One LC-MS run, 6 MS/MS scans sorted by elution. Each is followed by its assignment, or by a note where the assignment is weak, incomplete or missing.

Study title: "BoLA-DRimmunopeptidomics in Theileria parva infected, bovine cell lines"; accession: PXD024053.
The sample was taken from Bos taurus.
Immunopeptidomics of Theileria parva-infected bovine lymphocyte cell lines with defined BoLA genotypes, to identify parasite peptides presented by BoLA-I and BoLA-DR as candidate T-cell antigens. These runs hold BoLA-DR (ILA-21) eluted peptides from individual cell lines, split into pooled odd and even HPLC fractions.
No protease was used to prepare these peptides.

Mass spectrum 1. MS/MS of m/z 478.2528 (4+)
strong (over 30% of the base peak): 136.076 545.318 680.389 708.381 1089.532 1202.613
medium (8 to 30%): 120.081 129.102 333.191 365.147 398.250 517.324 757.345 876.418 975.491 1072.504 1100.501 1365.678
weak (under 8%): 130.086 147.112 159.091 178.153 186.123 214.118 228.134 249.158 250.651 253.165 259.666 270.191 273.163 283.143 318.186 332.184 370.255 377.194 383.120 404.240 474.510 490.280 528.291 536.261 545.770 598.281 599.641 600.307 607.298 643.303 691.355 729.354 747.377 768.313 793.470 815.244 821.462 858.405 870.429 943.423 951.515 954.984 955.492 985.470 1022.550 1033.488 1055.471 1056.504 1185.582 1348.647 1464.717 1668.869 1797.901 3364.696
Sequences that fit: {"IRQFYINVEREEWK": "99%"}
Elemental formula: C88H132N24O24 | Protein: Eukaryotic initiation factor 4A-I (EIF4A1, Q3SZ54) | Taxon: Bos taurus | Order not shown by the fragments: R10-E12
Explained peaks: immonium F at 120.081 | y1-H2O at 129.102 | y1-NH3 at 130.086 | immonium Y at 136.076 | y1 at 147.112 | immonium W at 159.091 | internal NV-CO at 186.123 | internal NV at 214.118 | internal IN at 228.134 | b2-NH3 at 253.165 | b2 at 270.191 | b4++ at 273.163 | y2 at 333.191 | a3 at 370.255 | b3 at 398.250 | a4 at 517.324 | b4-NH3 at 528.291 | y8-H2O++ at 536.261 | b4 at 545.318 | y13+++ at 599.641 | a5 at 680.389 | b5-NH3 at 691.355 | b5 at 708.381 | y5 at 747.377 | a6 at 793.470 | b6 at 821.462 | y6-H2O at 858.405 | y6 at 876.418 | precursor++ at 955.492 | y7 at 975.491 | y8-NH3 at 1072.504 | y8 at 1089.532 | y9-NH3 at 1185.582 | y9 at 1202.613 | y10-NH3 at 1348.647 | y10 at 1365.678

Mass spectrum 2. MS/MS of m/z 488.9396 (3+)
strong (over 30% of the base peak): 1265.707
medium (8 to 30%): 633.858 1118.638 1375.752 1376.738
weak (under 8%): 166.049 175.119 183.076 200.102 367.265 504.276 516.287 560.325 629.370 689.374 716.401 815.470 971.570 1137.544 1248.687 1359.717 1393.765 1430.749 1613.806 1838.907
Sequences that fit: {"AQFFRVSLNNLR": "99%"}
Elemental formula: C66H105N21O17 | Order not shown by the fragments: N9-L11
Explained peaks: y1 at 175.119 | b2-NH3 at 183.076 | b2 at 200.102 | y4 at 516.287 | y5 at 629.370 | y6 at 716.401 | y7 at 815.470 | y8 at 971.570 | y9 at 1118.638 | y10-NH3 at 1248.687 | y10 at 1265.707 | y11-H2O at 1375.752 | y11-NH3 at 1376.738 | y11 at 1393.765

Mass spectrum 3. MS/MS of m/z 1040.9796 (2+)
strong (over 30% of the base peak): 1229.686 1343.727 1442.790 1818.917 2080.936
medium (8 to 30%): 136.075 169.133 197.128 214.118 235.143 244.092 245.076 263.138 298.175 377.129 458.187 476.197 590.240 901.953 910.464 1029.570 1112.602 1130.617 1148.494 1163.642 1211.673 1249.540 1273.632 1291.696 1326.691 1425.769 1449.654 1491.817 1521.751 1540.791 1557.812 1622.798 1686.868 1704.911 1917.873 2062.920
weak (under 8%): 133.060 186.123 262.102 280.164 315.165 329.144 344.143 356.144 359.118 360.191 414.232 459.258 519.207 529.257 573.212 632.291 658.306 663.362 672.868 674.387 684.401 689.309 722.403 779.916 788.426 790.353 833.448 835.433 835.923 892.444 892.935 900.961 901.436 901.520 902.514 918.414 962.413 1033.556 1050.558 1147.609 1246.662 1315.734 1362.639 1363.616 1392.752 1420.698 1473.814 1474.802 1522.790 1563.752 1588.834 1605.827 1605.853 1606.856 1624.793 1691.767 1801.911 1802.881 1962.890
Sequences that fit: {"YPEEISLTWQREGEDQT": "90%"}
Elemental formula: C90H133N23O34 | Order not shown by the fragments: P2-E3, S6-L7, Q10-T17
Explained peaks: immonium Y at 136.075 | b4 at 519.207 | b5 at 632.291 | y8 at 962.413 | y9 at 1148.494 | y10 at 1249.540 | y12 at 1449.654 | y14 at 1691.767 | y16 at 1917.873 | precursor at 2080.936
Probably co-isolated: YVPVTTFKNLQTVNVDEN/2 at m/z 1041.03, with y1 at 133.060 | y2 at 262.102 | b2 at 263.138 | b3 at 360.191 | y3 at 377.129 | b4 at 459.258 | y4 at 476.197 | y5 at 590.240 | y6 at 689.309 | y7 at 790.353 | y8 at 918.414 | b9 at 1050.558 | b10 at 1163.642 | y11 at 1273.632 | b11 at 1291.696 | b12 at 1392.752 | y12 at 1420.698 | b13 at 1491.817 | y13 at 1521.751 | b14 at 1605.853 | y14 at 1622.798 | y16 at 1818.917

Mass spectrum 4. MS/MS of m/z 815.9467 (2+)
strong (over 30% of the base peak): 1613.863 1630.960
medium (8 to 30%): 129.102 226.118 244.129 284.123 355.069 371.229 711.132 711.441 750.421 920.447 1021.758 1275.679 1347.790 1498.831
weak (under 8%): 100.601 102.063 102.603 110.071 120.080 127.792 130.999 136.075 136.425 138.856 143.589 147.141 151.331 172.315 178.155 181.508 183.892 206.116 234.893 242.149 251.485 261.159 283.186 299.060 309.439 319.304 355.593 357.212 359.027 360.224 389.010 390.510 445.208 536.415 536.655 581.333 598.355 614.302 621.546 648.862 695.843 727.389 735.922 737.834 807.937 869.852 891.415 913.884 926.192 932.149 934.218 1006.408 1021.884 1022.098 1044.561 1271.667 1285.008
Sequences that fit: {"DKIQLISNMLDKVN": "90%"}
Elemental formula: C70H123N19O23S | Protein: Phosphoglycerate kinase 1 (PGK1, Q3T0P6) | Taxon: Bos taurus | Order not shown by the fragments: D1-K2, Q4-L5, S7-D11, K12-V13
Explained peaks: b2-H2O at 226.118 | b2 at 244.129 | b3 at 357.212 | y3 at 360.224 | b5-NH3 at 581.333 | b5 at 598.355 | b6 at 711.441 | y8 at 920.447 | b11 at 1271.667 | b13 at 1498.831

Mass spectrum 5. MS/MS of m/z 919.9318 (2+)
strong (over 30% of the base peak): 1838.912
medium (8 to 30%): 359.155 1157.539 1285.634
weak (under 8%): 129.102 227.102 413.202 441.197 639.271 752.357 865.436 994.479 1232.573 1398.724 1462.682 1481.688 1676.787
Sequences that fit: {"KDDTWDSVSVVTFPEN": "60%"}
Explained peaks: b2-NH3 at 227.102 | b3 at 359.155 | b11 at 1232.573 | b13-H2O at 1462.682

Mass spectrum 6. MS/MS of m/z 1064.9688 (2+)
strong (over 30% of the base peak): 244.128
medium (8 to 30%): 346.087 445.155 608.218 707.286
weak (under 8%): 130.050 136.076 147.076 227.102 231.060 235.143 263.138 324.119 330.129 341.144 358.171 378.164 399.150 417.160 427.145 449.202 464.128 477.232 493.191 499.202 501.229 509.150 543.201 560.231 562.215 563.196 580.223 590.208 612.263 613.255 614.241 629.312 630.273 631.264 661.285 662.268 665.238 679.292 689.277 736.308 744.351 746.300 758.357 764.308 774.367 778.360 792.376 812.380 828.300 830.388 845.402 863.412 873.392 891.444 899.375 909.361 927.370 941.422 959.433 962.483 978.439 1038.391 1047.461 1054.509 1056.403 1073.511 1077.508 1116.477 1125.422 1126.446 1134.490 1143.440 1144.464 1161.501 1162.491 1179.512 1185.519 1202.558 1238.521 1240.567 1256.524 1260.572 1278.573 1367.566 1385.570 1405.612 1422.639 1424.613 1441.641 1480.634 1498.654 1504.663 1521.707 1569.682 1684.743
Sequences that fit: {"DDDVYVGYESLELADSNPQ": "99%"}
Elemental formula: C91H133N21O38 | Protein: Heat shock 70 kDa protein 13 (HSPA13, Q2TBX4) | Taxon: Bos taurus | Order not shown by the fragments: D15-S16
Explained peaks: y1-NH3 at 130.050 | immonium Y at 136.076 | y1 at 147.076 | y2-NH3 at 227.102 | b2 at 231.060 | internal VY-CO at 235.143 | y2 at 244.128 | internal VY at 263.138 | internal DDV at 330.129 | y3-NH3 at 341.144 | b3 at 346.087 | y3 at 358.171 | internal DVY at 378.164 | a4 at 417.160 | b4-H2O at 427.145 | b4 at 445.155 | internal VGYE at 449.202 | internal DVYV at 477.232 | internal DDVY at 493.191 | y5-NH3 at 543.201 | y5 at 560.231 | a5 at 580.223 | b5-H2O at 590.208 | b5 at 608.218 | y6-H2O at 613.255 | y6-NH3 at 614.241 | y6 at 631.264 | a6 at 679.292 | b6-H2O at 689.277 | b6 at 707.286 | a7 at 736.308 | y7 at 744.351 | b7-H2O at 746.300 | b7 at 764.308 | y8 at 873.392 | a8 at 899.375 | b8-H2O at 909.361 | b8 at 927.370 | b9 at 1056.403 | y10 at 1073.511 | b10 at 1143.440 | y11-NH3 at 1185.519 | y11 at 1202.558 | b11-H2O at 1238.521 | b11 at 1256.524 | b12-H2O at 1367.566 | b12 at 1385.570 | y13-NH3 at 1405.612 | y13 at 1422.639 | b13-H2O at 1480.634 | b13 at 1498.654 | y14-NH3 at 1504.663 | y14 at 1521.707 | b14 at 1569.682